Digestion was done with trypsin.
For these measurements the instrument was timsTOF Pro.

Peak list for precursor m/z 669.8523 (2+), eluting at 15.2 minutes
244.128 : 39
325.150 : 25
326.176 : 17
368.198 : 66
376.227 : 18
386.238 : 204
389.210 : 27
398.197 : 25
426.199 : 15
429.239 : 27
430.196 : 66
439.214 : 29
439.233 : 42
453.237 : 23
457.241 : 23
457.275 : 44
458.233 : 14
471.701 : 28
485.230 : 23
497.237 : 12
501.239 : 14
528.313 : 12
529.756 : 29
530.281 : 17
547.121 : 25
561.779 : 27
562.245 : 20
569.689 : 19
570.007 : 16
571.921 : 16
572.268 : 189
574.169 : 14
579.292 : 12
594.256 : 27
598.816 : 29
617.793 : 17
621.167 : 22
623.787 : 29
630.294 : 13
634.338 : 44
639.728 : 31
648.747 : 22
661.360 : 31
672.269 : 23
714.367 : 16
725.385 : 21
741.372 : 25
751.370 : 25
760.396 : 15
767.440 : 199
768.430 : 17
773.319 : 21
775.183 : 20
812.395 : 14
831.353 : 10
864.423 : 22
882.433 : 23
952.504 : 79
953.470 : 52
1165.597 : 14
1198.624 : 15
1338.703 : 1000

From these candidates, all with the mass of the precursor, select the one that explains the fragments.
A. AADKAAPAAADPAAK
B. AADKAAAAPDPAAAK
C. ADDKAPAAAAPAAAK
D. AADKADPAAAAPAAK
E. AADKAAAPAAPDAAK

Candidate D. Count the b and y ions that match: 6 for A, 5 for B, 6 for C, 10 for D and 3 for E.

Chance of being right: 99%
Peaks accounted for:
  386.238 y_4
  457.275 y_5 +A
  528.313 y_6 +A
  767.440 y_9 +PAA
  598.816 y_13++
  634.338 y_14++ +A
  457.241 b_5
  572.268 b_6 +D
  882.433 b_10
  953.470 b_11 +A
  368.198 b_4-H2O
  439.233 b_5-H2O
  864.423 b_10-H2O
  1338.703 precursor
  430.196 internal DKAD